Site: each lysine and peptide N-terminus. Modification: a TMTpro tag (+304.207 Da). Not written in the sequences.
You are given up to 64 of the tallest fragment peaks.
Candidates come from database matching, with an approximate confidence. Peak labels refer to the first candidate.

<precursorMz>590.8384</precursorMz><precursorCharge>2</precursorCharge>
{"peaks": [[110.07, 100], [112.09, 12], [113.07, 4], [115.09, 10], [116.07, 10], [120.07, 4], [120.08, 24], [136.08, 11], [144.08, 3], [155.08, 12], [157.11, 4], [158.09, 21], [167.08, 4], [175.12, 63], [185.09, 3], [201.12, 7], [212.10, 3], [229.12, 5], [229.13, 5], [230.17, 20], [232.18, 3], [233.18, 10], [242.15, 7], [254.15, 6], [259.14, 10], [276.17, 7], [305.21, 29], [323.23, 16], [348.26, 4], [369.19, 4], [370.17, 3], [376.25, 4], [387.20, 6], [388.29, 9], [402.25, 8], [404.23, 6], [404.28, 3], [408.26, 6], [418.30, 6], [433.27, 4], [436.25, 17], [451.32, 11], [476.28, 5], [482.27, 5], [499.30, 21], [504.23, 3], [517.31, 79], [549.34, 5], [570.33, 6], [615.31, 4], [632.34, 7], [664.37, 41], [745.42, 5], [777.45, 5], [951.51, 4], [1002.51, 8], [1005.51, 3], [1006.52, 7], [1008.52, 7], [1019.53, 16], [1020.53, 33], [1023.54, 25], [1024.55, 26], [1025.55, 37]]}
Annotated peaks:
mz,ion
175.12,y1
276.17,y2
404.23,y3
517.31,y4
632.34,y5
745.42,y6
436.25,b1
549.34,b2
664.37,b3
777.45,b4
157.11,y1-H2O
158.09,y1-NH3
259.14,y2-NH3
387.20,y3-NH3
499.30,y4-H2O
615.31,y5-NH3
408.26,a1
112.09,imm. R-NH3
305.21,cleaved tag
Top candidate: MIDIQTR (prob. 0.99)
Chemical formula: C44[13C]7H90N12[15N]2O15S; Explained intensity: 41%; Protein: 18S rRNA (guanine-N(7))-methyltransferase (BUD23, O43709); Position in protein: 32-38; Neutral mass: 1179.662 Da

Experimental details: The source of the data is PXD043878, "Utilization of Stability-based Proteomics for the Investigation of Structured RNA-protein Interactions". organism=Homo sapiens. Experimental condition: strain: LNCaP; material: nuclear lysate. The protein sample was treated with trypsin for digestion. Instrument = Orbitrap Exploris 480; fragmentation = HCD.